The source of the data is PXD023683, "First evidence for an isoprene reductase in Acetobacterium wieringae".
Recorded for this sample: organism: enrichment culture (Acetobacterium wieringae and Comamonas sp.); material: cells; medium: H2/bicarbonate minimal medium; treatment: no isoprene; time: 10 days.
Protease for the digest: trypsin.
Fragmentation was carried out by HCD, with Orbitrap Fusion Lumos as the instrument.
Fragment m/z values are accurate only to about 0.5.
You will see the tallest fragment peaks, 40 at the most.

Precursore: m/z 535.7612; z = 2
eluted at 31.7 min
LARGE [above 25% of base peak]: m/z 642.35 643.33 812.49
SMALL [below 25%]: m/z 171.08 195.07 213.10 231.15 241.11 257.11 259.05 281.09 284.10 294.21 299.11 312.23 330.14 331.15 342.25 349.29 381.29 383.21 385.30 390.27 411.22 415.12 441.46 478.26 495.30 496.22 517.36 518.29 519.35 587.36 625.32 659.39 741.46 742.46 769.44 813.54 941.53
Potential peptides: {"EEAVFNSFK": "99%"}
Calculated mass: 1069.5080 Da; Cleavages seen: 7 of 8; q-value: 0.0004
Peak annotations:
y2	294.21
y3	381.29
y4	495.30
y5	642.35
y6	741.46
y7	812.49
y8	941.53
b2	259.05
b3	330.14
y4-NH3	478.26
y5-NH3	625.32
b2-H2O	241.11
b3-H2O	312.23
b4-H2O	411.22
a2	231.15
y4 M+1	496.22
y5 M+1	643.33
y6 M+1	742.46
y7 M+1	813.54